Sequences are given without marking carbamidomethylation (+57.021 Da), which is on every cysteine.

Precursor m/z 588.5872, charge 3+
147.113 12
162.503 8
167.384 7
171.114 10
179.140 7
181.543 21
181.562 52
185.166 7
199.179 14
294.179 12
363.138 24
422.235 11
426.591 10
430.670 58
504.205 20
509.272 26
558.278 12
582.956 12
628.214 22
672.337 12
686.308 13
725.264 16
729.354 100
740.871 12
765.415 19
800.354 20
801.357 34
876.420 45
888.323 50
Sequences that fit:
1. CSNHEPYFGYSGAFK | 0.99
Molecular formula: C80H106N20O24S | Calculated monoisotopic mass: 1762.7410 Da | Precursor mass error: -0.7 ppm | Intensity explained: 50% | Backbone bonds with an ion: 9 of 14 | Protein match: Serotransferrin (TF, Q29443) | Position in protein: 202-216 | Organism: Bos taurus | Precursor neutral mass: 1762.740 Da | Cleavage: one end was not made by the enzyme | Order not shown by the fragments: C1-E5, G12-A13
Marked peaks:
147.113 12 y1
162.503 8 ?
167.384 7 ?
171.114 10 ?
179.140 7 ?
181.543 21 ?
181.562 52 ?
185.166 7 ?
199.179 14 ?
294.179 12 y2
363.138 24 b6++
422.235 11 y4
426.591 10 ?
430.670 58 ?
504.205 20 ?
509.272 26 y5
558.278 12 ?
582.956 12 ?
628.214 22 b5
672.337 12 y6
686.308 13 ?
725.264 16 b6
729.354 100 y7
740.871 12 ?
765.415 19 ?
800.354 20 ?
801.357 34 ?
876.420 45 y8
888.323 50 b7

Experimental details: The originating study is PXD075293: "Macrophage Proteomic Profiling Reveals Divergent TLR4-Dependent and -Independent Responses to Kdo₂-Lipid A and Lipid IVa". This one is from Mus musculus. Sample conditions: strain: immortalized bone-marrow-derived macrophages (iBMDM); material: cells; genotype: AOAH knockout; treatment: Pam3CSK4 priming then transfected Kdo2-lipid A (double stimulation); time: 6 h priming then 24 h transfection. Digestion of the proteins employed trypsin. The spectra come from LTQ Orbitrap Elite, and fragmentation was by HCD.